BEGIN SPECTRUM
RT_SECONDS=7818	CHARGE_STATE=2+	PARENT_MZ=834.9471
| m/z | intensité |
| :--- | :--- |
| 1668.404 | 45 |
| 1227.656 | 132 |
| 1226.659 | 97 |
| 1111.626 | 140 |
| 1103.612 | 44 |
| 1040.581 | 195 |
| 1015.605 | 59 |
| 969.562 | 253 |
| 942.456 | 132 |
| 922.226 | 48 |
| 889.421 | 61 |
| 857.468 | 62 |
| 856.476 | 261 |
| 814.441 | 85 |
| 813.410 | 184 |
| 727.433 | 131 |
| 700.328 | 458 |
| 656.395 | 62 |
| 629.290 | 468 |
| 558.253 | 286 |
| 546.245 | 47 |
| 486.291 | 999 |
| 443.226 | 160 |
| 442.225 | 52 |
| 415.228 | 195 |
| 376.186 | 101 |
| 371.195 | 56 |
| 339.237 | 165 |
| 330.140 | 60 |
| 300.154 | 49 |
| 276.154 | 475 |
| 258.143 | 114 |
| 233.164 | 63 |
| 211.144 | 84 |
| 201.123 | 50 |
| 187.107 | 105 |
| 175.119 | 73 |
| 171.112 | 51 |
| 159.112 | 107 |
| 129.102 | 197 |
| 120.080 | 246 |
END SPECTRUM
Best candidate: [-17.0265]-QAFIDAAIEAGIPIKE, 99%
Mods: cyclisation to pyroglutamate on the N-terminus
Intensity explained: 77%
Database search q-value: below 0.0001
What each peak is:
- 276.154: y2
- 486.291: y4
- 656.395: y6
- 727.433: y7
- 856.476: y8
- 969.562: y9
- 1111.626: y11
- 1226.659: y12
- 330.140: b3
- 443.226: b4
- 558.253: b5
- 629.290: b6
- 700.328: b7
- 813.410: b8
- 942.456: b9
- 258.143: y2-H2O
- 171.112: int(GI)
- 211.144: int(IP)
- 300.154: int(IDA)
- 339.237: int(PIK)
- 376.186: int(FID)
- 120.080: F immonium
- 1227.656: y12 13C

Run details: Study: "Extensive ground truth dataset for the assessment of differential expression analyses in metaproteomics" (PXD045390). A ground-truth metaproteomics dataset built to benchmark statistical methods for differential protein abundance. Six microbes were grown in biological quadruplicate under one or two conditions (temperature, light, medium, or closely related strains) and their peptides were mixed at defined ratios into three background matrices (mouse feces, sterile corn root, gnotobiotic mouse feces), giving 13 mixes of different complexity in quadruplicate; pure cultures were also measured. Cleaved with trypsin. Instrument and fragmentation method: Orbitrap Exploris 480, HCD.